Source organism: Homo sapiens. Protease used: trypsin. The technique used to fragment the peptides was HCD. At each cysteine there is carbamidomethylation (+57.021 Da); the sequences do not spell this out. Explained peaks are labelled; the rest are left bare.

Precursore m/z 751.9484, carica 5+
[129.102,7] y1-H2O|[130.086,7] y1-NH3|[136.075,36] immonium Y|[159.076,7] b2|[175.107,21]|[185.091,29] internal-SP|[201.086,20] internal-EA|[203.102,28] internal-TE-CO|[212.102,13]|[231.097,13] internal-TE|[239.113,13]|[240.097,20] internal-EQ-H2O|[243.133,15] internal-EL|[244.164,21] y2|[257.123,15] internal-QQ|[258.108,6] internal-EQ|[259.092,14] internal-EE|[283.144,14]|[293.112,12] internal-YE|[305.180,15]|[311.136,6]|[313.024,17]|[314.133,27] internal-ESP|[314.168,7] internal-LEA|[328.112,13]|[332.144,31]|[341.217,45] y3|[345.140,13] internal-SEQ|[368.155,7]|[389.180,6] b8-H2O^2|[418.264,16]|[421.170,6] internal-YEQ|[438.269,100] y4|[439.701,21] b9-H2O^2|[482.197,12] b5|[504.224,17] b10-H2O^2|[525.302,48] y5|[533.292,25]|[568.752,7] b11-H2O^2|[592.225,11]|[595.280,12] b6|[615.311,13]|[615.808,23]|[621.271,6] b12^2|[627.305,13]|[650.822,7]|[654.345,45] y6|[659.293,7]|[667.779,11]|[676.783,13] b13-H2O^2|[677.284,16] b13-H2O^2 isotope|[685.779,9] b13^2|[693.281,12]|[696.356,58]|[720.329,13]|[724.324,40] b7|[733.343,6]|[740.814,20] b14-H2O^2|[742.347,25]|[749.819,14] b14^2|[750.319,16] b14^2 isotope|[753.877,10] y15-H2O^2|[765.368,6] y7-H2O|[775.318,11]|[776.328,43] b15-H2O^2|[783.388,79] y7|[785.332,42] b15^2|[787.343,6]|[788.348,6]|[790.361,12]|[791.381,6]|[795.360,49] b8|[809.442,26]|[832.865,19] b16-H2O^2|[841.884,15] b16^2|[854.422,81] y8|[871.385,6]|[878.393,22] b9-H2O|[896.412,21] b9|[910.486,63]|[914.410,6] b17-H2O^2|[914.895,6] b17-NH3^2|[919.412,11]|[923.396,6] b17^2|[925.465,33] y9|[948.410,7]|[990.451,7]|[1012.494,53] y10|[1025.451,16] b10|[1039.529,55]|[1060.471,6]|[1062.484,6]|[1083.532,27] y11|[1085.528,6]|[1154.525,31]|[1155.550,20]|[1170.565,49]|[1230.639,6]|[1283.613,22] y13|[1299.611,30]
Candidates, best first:
#1 SAHGELEATEESEQALYEQQQLEAASAAEESPPPK with an M+1 precursor [0.90]
PTMs: none
Molecular formula: C158H244N42O64
Calculated monoisotopic mass: 3753.7130 Da
Intensity explained: 63%
Cleavages seen: 24 of 34
Measured neutral mass: 3754.706 Da (M+1 peak)